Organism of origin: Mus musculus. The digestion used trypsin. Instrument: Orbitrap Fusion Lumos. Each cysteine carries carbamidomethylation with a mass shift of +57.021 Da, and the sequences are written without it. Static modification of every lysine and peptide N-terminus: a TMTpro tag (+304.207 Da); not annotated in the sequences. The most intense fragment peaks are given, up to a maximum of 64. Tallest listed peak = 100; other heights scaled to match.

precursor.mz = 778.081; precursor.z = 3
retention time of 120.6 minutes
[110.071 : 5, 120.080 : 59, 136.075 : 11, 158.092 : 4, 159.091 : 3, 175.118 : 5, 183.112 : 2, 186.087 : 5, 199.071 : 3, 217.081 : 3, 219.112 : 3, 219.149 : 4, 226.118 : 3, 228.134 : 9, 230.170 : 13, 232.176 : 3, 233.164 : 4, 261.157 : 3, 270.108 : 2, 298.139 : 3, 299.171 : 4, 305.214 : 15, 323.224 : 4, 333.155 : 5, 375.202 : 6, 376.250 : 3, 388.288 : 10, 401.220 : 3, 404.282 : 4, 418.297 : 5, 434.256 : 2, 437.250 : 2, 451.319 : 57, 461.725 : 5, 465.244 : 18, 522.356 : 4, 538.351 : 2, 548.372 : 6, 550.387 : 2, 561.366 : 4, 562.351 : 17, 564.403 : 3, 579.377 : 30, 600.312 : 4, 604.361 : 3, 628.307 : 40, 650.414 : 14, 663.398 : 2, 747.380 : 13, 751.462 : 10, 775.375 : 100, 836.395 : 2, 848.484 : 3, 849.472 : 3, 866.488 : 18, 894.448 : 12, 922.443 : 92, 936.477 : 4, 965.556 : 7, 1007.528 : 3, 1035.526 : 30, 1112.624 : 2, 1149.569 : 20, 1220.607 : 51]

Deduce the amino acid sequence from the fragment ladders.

The precursor m/z of 778.081 at charge 3+ translates to a neutral mass of 2331.221 Da.

The y ladder begins at 19.018 (water plus a proton) and is read from the C-terminus:
y1 451.319: +432.301 = K(+304.21)
y2 579.377: +128.058 = Q
y3 650.414: +71.037 = A
y4 751.462: +101.048 = T
y5 866.488: +115.026 = D
y6 965.556: +99.068 = V
y7 1112.624: +147.068 = F
Gap between the last y ion and the whole peptide (MH+): 1219.60 = residues left unassigned

b series from the N-terminal end, starting value H+ (1.007):
b1 465.244: +464.237 = C(+57.02) with the terminal +304.21
b2 628.307: +163.063 = Y
b3 775.375: +147.068 = F
b4 922.443: +147.068 = F
b5 1035.526: +113.083 = L/I
b6 1149.569: +114.043 = N
b7 1220.607: +71.038 = A

The matching sequence is CYFFLNAFVDTAQK, which has a calculated mass of 2331.222 Da. The mass differences alone cannot distinguish L from I.

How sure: 0.99
Annotation: 451.32 -> y1+, 579.38 -> y2+, 650.41 -> y3+, 751.46 -> y4+, 866.49 -> y5+, 965.56 -> y6+, 1112.62 -> y7+, 465.24 -> b1+, 628.31 -> b2+, 775.38 -> b3+, 922.44 -> b4+, 1035.53 -> b5+, 1149.57 -> b6+, 1220.61 -> b7+, 561.37 -> y2-H2O+, 562.35 -> y2-NH3+, 848.48 -> y5-H2O+, 437.25 -> a1+, 600.31 -> a2+, 747.38 -> a3+, 894.45 -> a4+, 1007.53 -> a5+, 158.09 -> NA-CO internal, 186.09 -> NA internal, 199.07 -> DT-H2O internal, 217.08 -> DT internal, 219.11 -> AF internal, 228.13 -> LN internal, 233.16 -> FL-CO internal, 261.16 -> FL internal, 299.17 -> LNA internal, 333.16 -> NAF internal, 375.20 -> FLN internal, 120.08 -> imm F, 136.08 -> imm Y, 305.21 -> whole tag